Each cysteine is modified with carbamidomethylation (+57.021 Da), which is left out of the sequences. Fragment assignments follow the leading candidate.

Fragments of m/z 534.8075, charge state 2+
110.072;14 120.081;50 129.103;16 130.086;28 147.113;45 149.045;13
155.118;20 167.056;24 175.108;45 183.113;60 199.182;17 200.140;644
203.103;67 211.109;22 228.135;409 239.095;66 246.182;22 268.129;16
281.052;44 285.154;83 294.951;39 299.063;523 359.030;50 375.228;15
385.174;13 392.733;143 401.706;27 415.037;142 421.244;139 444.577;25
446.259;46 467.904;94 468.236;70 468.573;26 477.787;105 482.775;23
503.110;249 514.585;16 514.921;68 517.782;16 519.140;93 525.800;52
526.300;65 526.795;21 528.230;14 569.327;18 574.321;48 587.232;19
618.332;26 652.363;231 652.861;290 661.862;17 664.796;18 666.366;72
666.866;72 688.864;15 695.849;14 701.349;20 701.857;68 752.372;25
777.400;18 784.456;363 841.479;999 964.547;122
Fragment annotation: 841.479 -> y8 | 200.140 -> a2 | 228.135 -> b2 | 784.456 -> y7 | 392.733 -> y7^2+ | 421.244 -> y8^2+ | 477.787 -> y9^2+ | 285.154 -> b3 | 526.300 -> parent-NH3^2+ | 525.800 -> parent-H2O^2+ | 574.321 -> y5 | 446.259 -> y4 | 147.113 -> y1 | 130.086 -> y1-NH3 | 246.182 -> y2 | 211.109 -> b2-NH3 | 129.103 -> y1-H2O | 268.129 -> b3-NH3 | 375.228 -> y3
Peptide: NLGPIQAEVK - 99%
Mods: none; Theoretical neutral mass: 1067.5975 Da; Precursor error: +2.7 ppm; Bonds covered: 8 of 9; Protein's organism: Homo sapiens

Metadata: Species of origin: Homo sapiens. Precursor fragmentation: HCD.